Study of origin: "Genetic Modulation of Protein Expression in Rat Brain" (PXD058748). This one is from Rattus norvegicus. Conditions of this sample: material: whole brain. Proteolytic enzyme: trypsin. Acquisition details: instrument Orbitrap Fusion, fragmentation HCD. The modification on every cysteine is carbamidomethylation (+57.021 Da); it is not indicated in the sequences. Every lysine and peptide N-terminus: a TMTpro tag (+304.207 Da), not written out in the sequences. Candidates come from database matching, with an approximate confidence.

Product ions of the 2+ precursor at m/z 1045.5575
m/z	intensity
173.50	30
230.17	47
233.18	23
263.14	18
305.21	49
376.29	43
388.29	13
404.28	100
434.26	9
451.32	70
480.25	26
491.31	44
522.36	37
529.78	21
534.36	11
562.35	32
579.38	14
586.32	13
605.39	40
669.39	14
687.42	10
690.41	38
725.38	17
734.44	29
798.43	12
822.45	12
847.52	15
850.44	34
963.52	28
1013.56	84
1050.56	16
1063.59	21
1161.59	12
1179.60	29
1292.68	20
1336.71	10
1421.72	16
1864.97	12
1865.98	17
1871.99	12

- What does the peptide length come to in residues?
  The peptide is 13 residues long.

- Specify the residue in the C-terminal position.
  Lysine (K)

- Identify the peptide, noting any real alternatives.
  VSAQCLSEIEM(ox)AK
Confidence: very high, 99%
Other possibilities: -

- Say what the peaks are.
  [(305.21, "intact tag"), (376.29, "a1"), (404.28, "b1"), (451.32, "y1"), (491.31, "b2"), (522.36, "y2"), (534.36, "a3"), (562.35, "b3"), (605.39, "y3-CH4SO"), (669.39, "y3"), (690.41, "b4"), (734.44, "y4-CH4SO"), (798.43, "y4"), (822.45, "a5"), (847.52, "y5-CH4SO"), (850.44, "b5"), (963.52, "b6"), (1013.56, "p-CH4SO^2"), (1050.56, "b7"), (1063.59, "y7-CH4SO"), (1161.59, "b8-H2O"), (1179.60, "b8"), (1292.68, "b9"), (1336.71, "y9-CH4SO"), (1421.72, "b10")]

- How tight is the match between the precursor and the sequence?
  -1.9 ppm, based on a calculated m/z of 1045.5595.